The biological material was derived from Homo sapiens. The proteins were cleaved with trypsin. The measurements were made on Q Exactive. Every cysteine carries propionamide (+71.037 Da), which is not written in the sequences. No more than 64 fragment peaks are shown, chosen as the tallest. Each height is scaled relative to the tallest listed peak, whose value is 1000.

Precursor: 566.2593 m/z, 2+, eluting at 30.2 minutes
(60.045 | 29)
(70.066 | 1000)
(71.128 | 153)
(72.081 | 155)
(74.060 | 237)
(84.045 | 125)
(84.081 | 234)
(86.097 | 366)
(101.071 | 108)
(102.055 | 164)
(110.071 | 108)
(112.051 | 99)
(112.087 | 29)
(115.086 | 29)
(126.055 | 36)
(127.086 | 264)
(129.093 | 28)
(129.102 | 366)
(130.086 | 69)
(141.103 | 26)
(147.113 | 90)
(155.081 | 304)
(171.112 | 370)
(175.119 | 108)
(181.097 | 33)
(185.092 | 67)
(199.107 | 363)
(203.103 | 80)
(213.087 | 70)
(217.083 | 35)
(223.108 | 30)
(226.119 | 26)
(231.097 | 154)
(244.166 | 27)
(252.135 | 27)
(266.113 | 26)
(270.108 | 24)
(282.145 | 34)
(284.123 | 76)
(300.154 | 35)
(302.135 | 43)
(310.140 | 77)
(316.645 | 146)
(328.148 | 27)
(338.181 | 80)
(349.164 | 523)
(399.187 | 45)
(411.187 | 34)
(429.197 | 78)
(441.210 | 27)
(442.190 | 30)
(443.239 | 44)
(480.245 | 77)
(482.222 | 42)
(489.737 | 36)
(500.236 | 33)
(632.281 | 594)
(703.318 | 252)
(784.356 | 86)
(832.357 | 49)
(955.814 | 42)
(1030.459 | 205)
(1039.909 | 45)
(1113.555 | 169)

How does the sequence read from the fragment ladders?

The precursor's neutral mass is 1130.504 Da, given m/z 566.2593 and charge 2+.

The y series goes from the C-terminus, and its starting value is water plus a proton (19.018):
y1 175.119: +156.101 = R
y2 349.164: +174.045 = C(+71.04)
y? 632.281: +283.117 = a gap that may be P + W (this step gives no order)
y? 703.318: +71.037 = A
y? 832.357: +129.039 = E
y? 1030.459: +198.102 = a gap that may be P + T (this step gives no order)
Spacing between the final y ion and MH+: 101.05 = T

For the b series, read from the N-terminus and start from a proton (1.007):
b2 199.107: +198.100 = a gap that may be P + T (this step gives no order)
b3 300.154: +101.047 = T
b4 429.197: +129.043 = E
b5 500.236: +71.039 = A

Given the precursor mass, the b ion at 199.107 and the y ion at 1030.459 break bonds that are 97.05 apart: P

Together the steps give TPTEA(283.117 Da)CR, with each open stretch written as its mass.

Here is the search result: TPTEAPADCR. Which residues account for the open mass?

283.117 = PAD (calculated 283.117)
The peptide's calculated mass is 1130.503 Da.

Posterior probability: 99%
Marked peaks: y1 at 175.119, y2 at 349.164, y5 at 632.281, y5++ at 316.645, y6 at 703.318, y7 at 832.357, y9 at 1030.459, b2 at 199.107, b3 at 300.154, b4 at 429.197, b5 at 500.236, b2-H2O at 181.097, b3-H2O at 282.145, b4-H2O at 411.187, b5-H2O at 482.222, a1 at 74.060, a2 at 171.112, internal TE-CO at 203.103, internal TE-H2O at 213.087, internal TE at 231.097, internal PAD at 284.123, internal TEA at 302.135, internal PTE-H2O at 310.140, internal PTE at 328.148, internal PTEA at 399.187, Imm-P at 70.066, Imm-E-H2O at 84.045, Imm-E at 102.055, Imm-R-NH3 at 112.087